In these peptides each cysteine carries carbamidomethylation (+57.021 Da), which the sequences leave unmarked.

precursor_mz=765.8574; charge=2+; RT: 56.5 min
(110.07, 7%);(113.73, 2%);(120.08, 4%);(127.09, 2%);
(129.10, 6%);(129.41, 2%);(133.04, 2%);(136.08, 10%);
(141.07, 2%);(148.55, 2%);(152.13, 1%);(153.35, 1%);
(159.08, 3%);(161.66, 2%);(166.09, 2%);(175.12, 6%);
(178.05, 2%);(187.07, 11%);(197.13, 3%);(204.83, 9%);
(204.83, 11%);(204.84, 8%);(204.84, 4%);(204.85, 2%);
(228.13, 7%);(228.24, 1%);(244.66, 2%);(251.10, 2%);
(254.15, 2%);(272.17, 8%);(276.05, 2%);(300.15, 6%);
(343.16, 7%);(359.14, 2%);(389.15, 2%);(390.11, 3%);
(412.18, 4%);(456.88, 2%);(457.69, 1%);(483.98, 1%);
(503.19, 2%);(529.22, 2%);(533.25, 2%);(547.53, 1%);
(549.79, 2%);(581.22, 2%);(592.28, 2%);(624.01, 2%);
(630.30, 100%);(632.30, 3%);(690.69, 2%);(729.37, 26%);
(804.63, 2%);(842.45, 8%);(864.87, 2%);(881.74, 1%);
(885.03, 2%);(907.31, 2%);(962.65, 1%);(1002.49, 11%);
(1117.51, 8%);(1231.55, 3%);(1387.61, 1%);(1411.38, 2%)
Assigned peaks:
- y5, 630.30
- y6, 729.37
- y8, 1002.49
- b2, 187.07
- y2, 272.17
- y7, 842.45
- y9, 1117.51
- internal-LN, 228.13
- internal-LND, 343.16
- b3, 300.15
- y1, 175.12
- y10, 1231.55
- internal-VP, 197.13
- a2, 159.08
- internal-NDC, 390.11
- b5, 529.22
- internal-DCI, 389.15
- internal-LNDC, 503.19
- internal-PCT, 359.14
- immonium C(cam), 133.04
- y4, 533.25
Rank 1: GELNDCIVPCTPR [0.99]
Modifications: only the fixed ones; Formula: C62H103N19O22S2; Precursor error: +2.3 ppm; Intensity explained: 64%; Backbone bonds with an ion: 10 of 12; Precursor neutral mass: 1529.700 Da; Residues whose order the peaks leave open: G1-E2, C10-T11

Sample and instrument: Protease used: trypsin. Data were collected on Q Exactive.